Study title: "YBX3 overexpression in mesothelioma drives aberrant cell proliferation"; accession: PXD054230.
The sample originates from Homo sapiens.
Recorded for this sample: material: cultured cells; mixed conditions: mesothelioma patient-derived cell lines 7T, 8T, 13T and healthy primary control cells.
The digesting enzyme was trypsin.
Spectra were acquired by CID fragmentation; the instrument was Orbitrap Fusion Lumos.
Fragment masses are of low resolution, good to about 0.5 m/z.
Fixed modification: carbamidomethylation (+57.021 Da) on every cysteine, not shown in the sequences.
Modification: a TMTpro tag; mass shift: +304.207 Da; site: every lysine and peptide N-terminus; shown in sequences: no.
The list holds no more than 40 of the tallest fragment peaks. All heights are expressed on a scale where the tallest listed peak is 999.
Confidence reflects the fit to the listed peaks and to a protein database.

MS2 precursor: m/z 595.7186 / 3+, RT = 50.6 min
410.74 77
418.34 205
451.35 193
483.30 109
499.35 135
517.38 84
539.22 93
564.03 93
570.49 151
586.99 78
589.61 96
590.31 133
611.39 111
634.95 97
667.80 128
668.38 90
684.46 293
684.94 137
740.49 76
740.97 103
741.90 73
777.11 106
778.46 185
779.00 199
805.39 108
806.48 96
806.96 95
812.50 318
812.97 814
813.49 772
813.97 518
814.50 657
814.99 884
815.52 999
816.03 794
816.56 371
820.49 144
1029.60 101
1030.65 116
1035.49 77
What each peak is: y7++ (684.46); b1+ (418.34); y1+ (451.35); y5++ (570.49); b2-H2O+ or y3++ (499.35); b7++ (667.80); y6++ (634.95); b2+ (517.38)
First choice: IVEAANKK - 90%
Mods: only the fixed ones | Precursor error: -0.1 ppm | Bond coverage: 4 of 7 | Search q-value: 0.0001 | Neutral mass: 1784.134 Da